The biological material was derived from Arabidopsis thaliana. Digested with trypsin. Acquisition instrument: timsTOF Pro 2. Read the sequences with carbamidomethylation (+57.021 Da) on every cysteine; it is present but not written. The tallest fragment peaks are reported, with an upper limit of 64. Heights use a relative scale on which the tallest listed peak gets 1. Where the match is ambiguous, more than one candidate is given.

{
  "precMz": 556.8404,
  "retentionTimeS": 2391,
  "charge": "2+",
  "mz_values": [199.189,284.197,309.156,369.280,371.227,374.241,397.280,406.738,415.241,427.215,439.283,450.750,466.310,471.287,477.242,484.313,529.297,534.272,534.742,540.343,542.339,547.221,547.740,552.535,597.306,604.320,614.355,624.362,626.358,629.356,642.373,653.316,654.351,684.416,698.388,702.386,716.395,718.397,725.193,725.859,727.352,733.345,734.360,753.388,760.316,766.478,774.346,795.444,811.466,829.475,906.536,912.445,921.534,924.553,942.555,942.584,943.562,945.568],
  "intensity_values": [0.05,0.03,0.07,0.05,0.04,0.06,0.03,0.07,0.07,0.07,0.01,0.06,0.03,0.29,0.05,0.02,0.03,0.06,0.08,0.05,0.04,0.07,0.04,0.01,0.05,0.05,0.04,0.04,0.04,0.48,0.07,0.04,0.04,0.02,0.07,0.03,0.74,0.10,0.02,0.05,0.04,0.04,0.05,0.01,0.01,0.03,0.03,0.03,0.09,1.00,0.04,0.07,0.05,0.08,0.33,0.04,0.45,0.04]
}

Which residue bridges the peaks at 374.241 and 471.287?
The interval measures 97.046 and matches proline (P), residue mass 97.053.

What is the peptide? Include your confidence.
AVLLSGTPGIGK
Confidence: confident, 99%

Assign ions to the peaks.
829.48 is y9, 716.40 is y8, 629.36 is y7, 942.56 is y10, 471.29 is y5, 811.47 is y9-H2O, 924.55 is y10-H2O, 415.24 is y9 2+, 642.37 is b7, 698.39 is y8-H2O, 374.24 is y4, 624.36 is b7-H2O, 371.23 is int LLSG, 397.28 is b4, 284.20 is b3, 466.31 is b5-H2O, 484.31 is b5

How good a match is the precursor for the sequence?
Theory gives m/z 556.8373; the error is then +5.5 ppm.

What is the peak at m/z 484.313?
m/z 484.313: b5, the first 5 residues (AVLLS), charge 1+.

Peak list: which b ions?
b3, b4, b5 and b7.

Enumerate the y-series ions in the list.
y4, y5, y7, y8, y9 and y10.